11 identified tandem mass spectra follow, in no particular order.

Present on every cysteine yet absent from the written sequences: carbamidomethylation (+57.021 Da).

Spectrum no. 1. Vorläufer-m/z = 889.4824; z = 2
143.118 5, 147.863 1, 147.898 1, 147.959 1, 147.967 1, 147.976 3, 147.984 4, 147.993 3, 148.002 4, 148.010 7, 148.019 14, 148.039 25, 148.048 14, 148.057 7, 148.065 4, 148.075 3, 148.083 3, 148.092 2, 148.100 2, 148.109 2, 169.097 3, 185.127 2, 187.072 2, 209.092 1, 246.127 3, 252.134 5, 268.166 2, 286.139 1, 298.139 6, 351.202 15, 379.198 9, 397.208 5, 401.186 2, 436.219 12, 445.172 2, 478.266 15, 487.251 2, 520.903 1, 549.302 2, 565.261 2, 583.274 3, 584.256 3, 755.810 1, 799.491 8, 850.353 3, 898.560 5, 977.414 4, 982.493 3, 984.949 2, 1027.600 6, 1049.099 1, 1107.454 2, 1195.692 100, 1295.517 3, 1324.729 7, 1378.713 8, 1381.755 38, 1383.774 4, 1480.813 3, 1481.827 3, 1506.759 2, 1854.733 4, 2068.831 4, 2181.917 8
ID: EPAVGEPAEVTTTVLVR(+10.01)
Confidence in the match: firm, 99%
Competing matches: none close
Fragment annotation:
169.097	internal PA
185.127	y1
187.072	internal GE
209.092	b2-18
268.166	internal PAV
286.139	internal VGE
298.139	b3
379.198	b4-18
397.208	b4
436.219	b5-18
565.261	b6-18
583.274	b6
799.491	y7
898.560	y8
1027.600	y9
1195.692	y11
1324.729	y12
1381.755	y13
1480.813	y14
1481.827	y14 iso1

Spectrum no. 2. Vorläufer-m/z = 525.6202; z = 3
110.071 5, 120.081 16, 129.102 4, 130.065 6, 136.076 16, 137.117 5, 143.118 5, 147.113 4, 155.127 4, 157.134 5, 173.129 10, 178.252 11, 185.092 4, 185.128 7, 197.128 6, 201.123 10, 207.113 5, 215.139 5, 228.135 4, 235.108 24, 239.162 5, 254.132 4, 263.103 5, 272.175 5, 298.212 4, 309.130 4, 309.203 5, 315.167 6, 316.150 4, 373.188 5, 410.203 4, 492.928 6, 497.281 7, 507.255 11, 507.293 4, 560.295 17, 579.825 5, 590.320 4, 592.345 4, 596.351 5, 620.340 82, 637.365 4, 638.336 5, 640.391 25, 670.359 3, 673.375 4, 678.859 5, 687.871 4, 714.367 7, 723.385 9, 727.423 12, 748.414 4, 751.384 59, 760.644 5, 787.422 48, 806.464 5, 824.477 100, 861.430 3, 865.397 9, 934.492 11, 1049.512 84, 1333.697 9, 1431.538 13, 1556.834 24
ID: NR(+10.01)EPLMPSPQFIK(+8.01)
Confidence in the match: firm, 99%
Competing matches: none close
Fragment annotation:
120.081	imm(F)
137.117	y1-18
155.127	y1
185.092	internal PS
254.132	b4^2+
272.175	y4^2+
373.188	internal PQF
410.203	b3
507.255	b4
592.345	a5
620.340	b5
640.391	y5
670.359	internal PSPQFI
723.385	a6
727.423	y6
751.384	b6
806.464	y7-18
824.477	y7

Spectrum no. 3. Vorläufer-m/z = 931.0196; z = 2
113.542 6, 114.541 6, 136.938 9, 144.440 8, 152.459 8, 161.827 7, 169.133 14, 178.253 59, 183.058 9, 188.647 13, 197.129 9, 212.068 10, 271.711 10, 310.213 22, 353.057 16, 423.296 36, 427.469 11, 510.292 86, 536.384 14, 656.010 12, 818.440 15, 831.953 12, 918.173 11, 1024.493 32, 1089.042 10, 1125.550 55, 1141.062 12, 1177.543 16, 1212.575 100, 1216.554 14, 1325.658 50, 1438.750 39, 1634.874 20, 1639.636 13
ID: LLPVLLSTAQEADPEVR(+10.01)
Confidence in the match: good, 90%
Competing matches: none close
Fragment annotation:
169.133	internal PV-28
197.129	internal PV
310.213	internal LPV
423.296	b4
510.292	y4
536.384	b5
1024.493	y9
1125.550	y10
1212.575	y11
1325.658	y12
1438.750	y13
1634.874	y15

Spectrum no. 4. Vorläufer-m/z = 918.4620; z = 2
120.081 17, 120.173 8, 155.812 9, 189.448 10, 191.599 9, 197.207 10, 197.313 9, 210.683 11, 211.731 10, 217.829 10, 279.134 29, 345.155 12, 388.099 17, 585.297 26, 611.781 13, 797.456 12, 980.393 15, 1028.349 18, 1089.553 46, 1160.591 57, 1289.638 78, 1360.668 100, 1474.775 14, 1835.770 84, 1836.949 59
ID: FSQLAEAYEVLSDEVK(+8.01)
Confidence in the match: good, 90%
Competing matches: none close
Fragment annotation:
120.081	imm(F)
345.155	b3-18
585.297	y5
797.456	y7
1089.553	y9
1160.591	y10
1289.638	y11
1360.668	y12

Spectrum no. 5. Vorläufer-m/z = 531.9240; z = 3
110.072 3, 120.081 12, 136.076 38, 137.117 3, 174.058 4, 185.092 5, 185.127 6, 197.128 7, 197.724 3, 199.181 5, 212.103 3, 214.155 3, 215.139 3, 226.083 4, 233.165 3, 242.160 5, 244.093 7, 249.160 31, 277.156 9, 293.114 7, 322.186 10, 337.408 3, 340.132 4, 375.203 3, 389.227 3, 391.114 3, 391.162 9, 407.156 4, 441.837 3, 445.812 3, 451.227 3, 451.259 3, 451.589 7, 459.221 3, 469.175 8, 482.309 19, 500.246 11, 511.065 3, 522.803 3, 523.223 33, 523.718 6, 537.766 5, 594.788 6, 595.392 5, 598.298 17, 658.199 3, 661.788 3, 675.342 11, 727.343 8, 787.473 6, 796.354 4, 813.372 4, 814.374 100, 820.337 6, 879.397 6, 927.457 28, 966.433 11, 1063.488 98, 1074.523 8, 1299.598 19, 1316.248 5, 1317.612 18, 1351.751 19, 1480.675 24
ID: LYENFISEFEHR(+10.01)
Confidence in the match: firm, 99%
Competing matches: none close
Fragment annotation:
110.072	imm(H)
120.081	imm(F)
136.076	imm(Y)
185.127	y1
226.083	internal EN-18
244.093	internal EN
249.160	a2
277.156	b2
293.114	internal YE
322.186	y2
375.203	internal NFI
391.162	internal ENF
407.156	internal YEN
451.227	y3
537.766	y8^2+
594.788	y9^2+
598.298	y4
727.343	y5
814.374	y6
927.457	y7
1074.523	y8
1299.598	y10-18
1317.612	y10
1480.675	y11

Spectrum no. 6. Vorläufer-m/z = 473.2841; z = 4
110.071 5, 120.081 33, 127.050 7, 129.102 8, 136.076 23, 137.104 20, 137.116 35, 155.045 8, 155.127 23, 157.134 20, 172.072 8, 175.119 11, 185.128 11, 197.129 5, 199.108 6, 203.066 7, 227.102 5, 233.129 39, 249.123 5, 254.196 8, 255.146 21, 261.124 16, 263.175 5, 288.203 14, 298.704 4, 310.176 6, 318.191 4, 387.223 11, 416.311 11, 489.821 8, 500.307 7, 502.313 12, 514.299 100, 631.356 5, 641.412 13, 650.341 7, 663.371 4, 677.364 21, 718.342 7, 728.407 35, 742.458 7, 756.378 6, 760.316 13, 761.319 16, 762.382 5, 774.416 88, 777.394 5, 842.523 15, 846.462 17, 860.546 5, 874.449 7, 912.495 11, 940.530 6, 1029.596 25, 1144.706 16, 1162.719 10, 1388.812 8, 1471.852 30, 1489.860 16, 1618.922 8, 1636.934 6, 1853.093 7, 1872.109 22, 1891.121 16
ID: IR(+10.01)K(+8.01)PTLDK(+8.01)PSPETFVK(+8.01)
Confidence in the match: firm, 99%
Competing matches: none close
Fragment annotation:
120.081	imm(F)
137.116	y1-18
155.127	y1
254.196	y2
263.175	b2-17
298.704	b5-18^2+
416.311	b3
489.821	b8^2+
502.313	y4
631.356	y5
728.407	y6
842.523	b7
912.495	y8
1144.706	b10-18
1162.719	b10
1388.812	b12
1471.852	b13-18
1489.860	b13
1618.922	b14-18
1636.934	b14

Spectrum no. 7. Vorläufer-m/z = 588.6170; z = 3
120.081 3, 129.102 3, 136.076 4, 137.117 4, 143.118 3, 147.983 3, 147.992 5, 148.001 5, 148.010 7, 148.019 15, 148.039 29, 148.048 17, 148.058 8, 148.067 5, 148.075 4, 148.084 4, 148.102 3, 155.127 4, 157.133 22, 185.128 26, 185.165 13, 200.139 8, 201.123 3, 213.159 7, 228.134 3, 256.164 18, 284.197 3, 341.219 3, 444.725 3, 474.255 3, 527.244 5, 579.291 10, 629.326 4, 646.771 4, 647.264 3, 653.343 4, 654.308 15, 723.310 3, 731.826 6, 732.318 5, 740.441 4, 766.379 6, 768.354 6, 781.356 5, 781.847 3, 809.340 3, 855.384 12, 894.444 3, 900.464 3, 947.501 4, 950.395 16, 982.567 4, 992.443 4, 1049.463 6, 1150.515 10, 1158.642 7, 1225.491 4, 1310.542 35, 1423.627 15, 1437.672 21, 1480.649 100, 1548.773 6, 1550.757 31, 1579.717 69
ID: ALVGICTGHSNPGEDAR(+10.01)
Confidence in the match: firm, 99%
Competing matches: none close
Fragment annotation:
157.133	a2
185.128	b2
185.165	internal LV-28
213.159	internal LV
256.164	y2
284.197	b3
341.219	b4
527.244	y15^3+
646.771	y12-18^2+
647.264	y12-17^2+
654.308	y6
731.826	y14-18^2+
732.318	y14-17^2+
768.354	y7
781.356	b16-18^2+
781.847	b16-17^2+
855.384	y8
992.443	y9
1049.463	y10
1150.515	y11
1310.542	y12
1423.627	y13
1480.649	y14
1579.717	b16

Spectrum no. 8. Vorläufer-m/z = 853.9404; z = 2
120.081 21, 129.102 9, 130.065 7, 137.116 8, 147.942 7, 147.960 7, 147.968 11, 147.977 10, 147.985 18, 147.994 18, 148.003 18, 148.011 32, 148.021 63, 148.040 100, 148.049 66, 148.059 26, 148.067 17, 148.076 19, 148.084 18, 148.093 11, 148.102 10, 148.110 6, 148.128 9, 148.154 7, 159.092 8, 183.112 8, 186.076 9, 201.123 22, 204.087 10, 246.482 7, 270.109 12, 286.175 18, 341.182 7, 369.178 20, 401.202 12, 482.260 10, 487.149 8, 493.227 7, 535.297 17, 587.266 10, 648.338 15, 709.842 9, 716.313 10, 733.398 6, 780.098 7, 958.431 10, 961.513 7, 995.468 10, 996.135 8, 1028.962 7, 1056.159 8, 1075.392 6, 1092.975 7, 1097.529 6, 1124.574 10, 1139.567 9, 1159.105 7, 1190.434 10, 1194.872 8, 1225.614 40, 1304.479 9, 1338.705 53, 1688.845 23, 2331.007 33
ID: DPGVITYDLPTPPGEK(+8.01)
Confidence in the match: good, 90%
Competing matches: none close
Fragment annotation:
137.116	y1-18
270.109	b3
341.182	a4
369.178	b4
482.260	b5
535.297	y5
733.398	y7
961.513	y9
1124.574	y10
1225.614	y11
1338.705	y12

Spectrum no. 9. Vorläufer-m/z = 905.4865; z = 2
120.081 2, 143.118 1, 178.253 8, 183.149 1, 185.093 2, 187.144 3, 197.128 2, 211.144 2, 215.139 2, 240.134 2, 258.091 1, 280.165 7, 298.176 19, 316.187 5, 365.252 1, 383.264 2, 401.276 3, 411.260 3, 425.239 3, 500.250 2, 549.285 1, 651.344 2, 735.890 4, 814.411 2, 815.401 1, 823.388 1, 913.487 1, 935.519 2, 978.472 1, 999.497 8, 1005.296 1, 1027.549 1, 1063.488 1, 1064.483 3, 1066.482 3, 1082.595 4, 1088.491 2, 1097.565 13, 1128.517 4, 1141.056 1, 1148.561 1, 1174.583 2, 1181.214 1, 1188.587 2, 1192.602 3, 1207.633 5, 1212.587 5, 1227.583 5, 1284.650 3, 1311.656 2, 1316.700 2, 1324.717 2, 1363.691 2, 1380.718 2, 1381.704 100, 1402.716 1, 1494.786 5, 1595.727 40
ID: LTTLPSDFCGLTHLVK(+8.01)
Confidence in the match: good, 90%
Competing matches: none close
Fragment annotation:
120.081	imm(F)
183.149	internal LP-28
185.093	internal PS
187.144	a2
197.128	b2-18
211.144	internal LP
215.139	b2
298.176	b3-18
316.187	b3
411.260	b4-18
935.519	y8
1082.595	y9
1284.650	y11
1363.691	y12-18
1381.704	y12
1494.786	y13

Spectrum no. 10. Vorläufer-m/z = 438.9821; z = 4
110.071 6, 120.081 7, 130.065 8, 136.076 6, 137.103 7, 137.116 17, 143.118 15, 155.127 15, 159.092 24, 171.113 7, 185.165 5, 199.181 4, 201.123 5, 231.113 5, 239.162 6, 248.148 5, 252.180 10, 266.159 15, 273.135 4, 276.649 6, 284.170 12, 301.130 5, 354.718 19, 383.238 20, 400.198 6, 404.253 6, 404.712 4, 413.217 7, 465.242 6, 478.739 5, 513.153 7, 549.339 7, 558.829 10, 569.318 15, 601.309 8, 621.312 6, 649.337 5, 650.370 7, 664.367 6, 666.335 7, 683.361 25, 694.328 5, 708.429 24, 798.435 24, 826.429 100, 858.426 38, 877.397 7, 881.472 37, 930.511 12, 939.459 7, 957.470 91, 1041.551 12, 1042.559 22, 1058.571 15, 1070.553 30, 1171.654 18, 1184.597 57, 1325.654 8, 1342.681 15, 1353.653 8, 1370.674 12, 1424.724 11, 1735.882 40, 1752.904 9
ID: R(+10.01)K(+8.01)EQEHMINWVEK(+8.01)
Confidence in the match: firm, 99%
Competing matches: none close
Fragment annotation:
110.071	imm(H)
137.116	y1-18
155.127	y1
159.092	imm(W)
266.159	y2-18
273.135	internal NW-28
276.649	y4-17^2+
284.170	y2
301.130	internal NW
383.238	y3
400.198	internal NWV
404.712	b6-18^2+
569.318	y4
666.335	y5-17
683.361	y5
798.435	a6
826.429	b6
939.459	b7-18
957.470	b7
1042.559	a8
1070.553	b8
1184.597	b9
1342.681	a10
1353.653	b10-17
1370.674	b10
1752.904	prec

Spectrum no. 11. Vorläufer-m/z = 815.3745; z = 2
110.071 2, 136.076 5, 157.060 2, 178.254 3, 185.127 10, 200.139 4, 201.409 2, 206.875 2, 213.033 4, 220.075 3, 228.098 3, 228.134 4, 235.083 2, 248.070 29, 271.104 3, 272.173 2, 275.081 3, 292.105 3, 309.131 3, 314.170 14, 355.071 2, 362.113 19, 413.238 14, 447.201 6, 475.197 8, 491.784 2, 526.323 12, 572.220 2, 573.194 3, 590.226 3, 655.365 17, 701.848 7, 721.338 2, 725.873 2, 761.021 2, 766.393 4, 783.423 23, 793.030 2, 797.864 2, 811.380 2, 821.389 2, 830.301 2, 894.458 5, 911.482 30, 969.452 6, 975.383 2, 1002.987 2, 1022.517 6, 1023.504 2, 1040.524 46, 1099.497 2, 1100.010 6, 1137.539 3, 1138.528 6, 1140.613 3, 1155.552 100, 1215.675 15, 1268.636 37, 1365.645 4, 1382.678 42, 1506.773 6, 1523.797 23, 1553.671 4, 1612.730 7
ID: SCNLDEQQELVER(+10.01)
Confidence in the match: firm, 99%
Competing matches: none close
Fragment annotation:
185.127	y1
200.139	internal NL-28
220.075	a2
228.134	internal NL
248.070	b2
275.081	internal CN
314.170	y2
362.113	b3
413.238	y3
447.201	a4
475.197	b4
526.323	y4
573.194	b5-17
590.226	b5
655.365	y5
766.393	y6-17
783.423	y6
830.301	b7-17
894.458	y7-17
911.482	y7
975.383	b8
1022.517	y8-18
1023.504	y8-17
1040.524	y8
1137.539	y9-18
1138.528	y9-17
1155.552	y9
1268.636	y10
1365.645	y11-17
1382.678	y11

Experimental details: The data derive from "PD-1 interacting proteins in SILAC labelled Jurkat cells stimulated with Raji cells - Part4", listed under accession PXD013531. The biological material was derived from Homo sapiens. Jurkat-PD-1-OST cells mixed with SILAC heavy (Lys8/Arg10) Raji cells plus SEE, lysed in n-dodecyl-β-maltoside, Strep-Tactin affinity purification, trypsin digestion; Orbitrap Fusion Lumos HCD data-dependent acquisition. Proteolysis was carried out with trypsin. The instrument in this experiment was Orbitrap Fusion Lumos. Processing: isotope clusters collapsed and converted to charge 1; other peaks left as measured.